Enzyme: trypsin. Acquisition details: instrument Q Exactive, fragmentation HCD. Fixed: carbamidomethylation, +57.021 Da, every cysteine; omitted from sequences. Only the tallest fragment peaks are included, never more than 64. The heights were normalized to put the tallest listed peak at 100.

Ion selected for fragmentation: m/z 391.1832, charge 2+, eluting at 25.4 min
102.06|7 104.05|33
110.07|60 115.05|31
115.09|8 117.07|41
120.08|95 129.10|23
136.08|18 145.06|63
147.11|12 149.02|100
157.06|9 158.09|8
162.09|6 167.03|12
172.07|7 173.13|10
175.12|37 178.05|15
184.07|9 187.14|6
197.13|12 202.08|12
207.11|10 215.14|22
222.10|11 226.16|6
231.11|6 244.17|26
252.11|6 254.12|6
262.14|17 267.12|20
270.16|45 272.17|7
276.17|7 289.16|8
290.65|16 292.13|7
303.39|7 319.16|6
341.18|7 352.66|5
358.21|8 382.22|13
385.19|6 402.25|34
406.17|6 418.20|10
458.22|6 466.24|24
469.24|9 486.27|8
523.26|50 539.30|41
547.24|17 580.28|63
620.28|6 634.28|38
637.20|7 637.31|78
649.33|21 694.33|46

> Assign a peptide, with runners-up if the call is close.
SGGGGGRFS
Reliability: confident, 98%

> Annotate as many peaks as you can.
466.24,y4+
523.26,y5+
262.14,y5++
580.28,y6+
290.65,y6++
637.31,y7+
319.16,y7++
694.33,y8+
145.06,b2+
202.08,b3+
620.28,y7-NH3+
184.07,b3-H2O+
117.07,a2+
172.07,GGG internal
120.08,imm(F)

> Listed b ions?
b2 and b3.

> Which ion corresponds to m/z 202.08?
Identity of m/z 202.08: b3+ - the first 3 residues (SGG), charge 1+.

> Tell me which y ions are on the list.
y4, y5, y6, y7 and y8.

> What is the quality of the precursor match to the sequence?
Computed m/z 391.1830, giving +0.5 ppm error.